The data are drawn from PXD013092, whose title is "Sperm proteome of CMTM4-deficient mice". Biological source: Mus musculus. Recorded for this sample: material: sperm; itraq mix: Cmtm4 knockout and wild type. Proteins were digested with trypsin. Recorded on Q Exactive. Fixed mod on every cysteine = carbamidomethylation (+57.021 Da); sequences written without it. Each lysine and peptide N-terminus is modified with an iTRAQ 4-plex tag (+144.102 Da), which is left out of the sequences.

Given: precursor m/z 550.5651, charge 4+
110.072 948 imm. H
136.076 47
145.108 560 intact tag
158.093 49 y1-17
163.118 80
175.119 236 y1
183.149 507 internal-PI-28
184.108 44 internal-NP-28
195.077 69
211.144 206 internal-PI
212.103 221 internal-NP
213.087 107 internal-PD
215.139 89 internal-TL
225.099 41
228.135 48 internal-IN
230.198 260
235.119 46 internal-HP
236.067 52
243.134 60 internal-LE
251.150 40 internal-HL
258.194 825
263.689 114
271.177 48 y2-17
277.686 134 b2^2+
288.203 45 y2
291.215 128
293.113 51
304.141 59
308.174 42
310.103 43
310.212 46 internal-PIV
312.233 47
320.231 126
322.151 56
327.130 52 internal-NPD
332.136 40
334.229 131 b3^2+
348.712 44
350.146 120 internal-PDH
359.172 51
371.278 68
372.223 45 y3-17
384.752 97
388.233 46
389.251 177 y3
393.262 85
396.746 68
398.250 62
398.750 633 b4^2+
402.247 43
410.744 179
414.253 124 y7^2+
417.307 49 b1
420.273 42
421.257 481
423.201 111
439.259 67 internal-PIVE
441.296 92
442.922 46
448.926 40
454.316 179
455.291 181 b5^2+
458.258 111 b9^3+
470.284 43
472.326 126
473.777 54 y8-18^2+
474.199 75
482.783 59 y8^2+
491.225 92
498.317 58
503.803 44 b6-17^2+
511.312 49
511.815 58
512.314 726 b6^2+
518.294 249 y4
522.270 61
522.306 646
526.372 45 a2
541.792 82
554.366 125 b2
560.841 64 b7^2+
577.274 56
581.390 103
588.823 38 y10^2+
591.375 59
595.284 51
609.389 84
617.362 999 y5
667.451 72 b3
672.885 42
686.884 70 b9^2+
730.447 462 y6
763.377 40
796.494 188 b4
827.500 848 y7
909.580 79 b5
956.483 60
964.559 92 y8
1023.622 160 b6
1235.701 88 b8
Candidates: {"KHLEINPDHPIVETLR": "very strong, 99%"}
PTMs: only the fixed ones; Molecular formula: C93[13C]6H163N27[15N]2O27; Calculated mass: 2198.2415 Da; Precursor mass error: -4.6 ppm; Explained intensity: 63%; From protein: Heat shock protein HSP 90-beta (Hsp90ab1, P11499); Observed mass: 2198.231 Da